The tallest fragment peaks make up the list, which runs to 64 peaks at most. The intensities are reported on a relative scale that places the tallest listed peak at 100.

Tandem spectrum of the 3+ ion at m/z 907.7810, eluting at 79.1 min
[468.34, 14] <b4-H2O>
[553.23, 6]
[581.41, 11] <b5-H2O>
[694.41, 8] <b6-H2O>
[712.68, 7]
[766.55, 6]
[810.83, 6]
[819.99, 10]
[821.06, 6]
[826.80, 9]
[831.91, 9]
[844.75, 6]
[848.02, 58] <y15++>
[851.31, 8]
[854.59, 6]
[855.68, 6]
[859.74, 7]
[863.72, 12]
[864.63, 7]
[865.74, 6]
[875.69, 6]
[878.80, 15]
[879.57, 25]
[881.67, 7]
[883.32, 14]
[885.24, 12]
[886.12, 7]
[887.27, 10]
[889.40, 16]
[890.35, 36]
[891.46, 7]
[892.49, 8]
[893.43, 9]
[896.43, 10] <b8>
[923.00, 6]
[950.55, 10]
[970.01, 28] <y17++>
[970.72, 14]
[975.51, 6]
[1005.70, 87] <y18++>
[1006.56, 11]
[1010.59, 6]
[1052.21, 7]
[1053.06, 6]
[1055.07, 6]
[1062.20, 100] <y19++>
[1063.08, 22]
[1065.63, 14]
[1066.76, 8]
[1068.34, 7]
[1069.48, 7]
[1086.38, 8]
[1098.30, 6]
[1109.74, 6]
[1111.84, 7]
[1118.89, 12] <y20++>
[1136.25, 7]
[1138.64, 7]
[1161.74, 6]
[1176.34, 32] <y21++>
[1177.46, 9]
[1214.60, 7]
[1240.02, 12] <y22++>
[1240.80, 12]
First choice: ELQDIIAIMGMDELSDEDKLTVSR
Conf.: 90%
Close rivals: none close
Molecular formula: C114H193N29O43S2
Calculated monoisotopic mass: 2720.3248 Da
Error: -1.4 ppm
Explained intensity: 43%
Bonds covered: 8 of 23
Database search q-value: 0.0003
Protein match: ATP synthase subunit beta (atpD, A0A1M6BYC6)
Position in protein: 374-397
Species: Butyrivibrio fibrisolvens
Observed mass: 2720.321 Da
Stretches of unproven order: E1-L2, G10-R24

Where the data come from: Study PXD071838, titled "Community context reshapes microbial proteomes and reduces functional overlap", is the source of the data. Proteins were cut into peptides with trypsin. The experiment used CID for fragmentation. Fragment m/z values are accurate only to about 0.5.